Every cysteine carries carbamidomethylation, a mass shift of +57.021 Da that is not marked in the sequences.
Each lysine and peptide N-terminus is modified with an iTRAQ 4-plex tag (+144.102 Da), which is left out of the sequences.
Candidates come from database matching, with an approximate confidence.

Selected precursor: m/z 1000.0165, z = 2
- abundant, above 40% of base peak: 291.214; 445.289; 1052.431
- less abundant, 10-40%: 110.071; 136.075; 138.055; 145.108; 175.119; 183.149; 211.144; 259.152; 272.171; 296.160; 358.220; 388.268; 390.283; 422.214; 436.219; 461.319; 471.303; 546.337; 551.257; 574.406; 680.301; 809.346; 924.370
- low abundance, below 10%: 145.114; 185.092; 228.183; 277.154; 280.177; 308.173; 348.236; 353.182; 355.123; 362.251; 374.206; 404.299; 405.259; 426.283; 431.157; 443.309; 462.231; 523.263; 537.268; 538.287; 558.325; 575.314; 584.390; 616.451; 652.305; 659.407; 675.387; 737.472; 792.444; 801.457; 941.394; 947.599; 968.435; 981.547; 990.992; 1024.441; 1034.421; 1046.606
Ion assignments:
| m/z | ion |
|---|---|
| 291.21 | y1 |
| 390.28 | y2 |
| 461.32 | y3 |
| 574.41 | y4 |
| 737.47 | y5 |
| 947.60 | y7 |
| 308.17 | b1 |
| 422.21 | b3 |
| 551.26 | b4 |
| 680.30 | b5 |
| 809.35 | b6 |
| 924.37 | b7 |
| 1052.43 | b8 |
| 443.31 | y3-H2O |
| 1034.42 | b8-H2O |
| 280.18 | a1 |
| 523.26 | a4 |
| 652.31 | a5 |
| 183.15 | int PI-CO |
| 211.14 | int PI |
| 277.15 | int IY |
| 374.21 | int PIY |
| 558.33 | int PIYLA |
| 136.08 | imm Y |
| 145.11 | tag ion |
Candidates: {"YGGEEEDQPIYLAVK": 0.99}
Elemental formula: C85[13C]6H139N19[15N]2O29 | Theoretical neutral mass: 1998.0190 Da | Matched intensity: 53% | Stretches of unproven order: P9-I10

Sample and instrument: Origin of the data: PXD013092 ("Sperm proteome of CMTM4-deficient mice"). The sample originates from Mus musculus. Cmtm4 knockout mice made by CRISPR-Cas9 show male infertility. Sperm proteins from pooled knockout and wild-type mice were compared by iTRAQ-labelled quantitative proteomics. Sample details: material: sperm; itraq mix: Cmtm4 knockout and wild type. The enzyme used for digestion was trypsin. Which instrument? Q Exactive.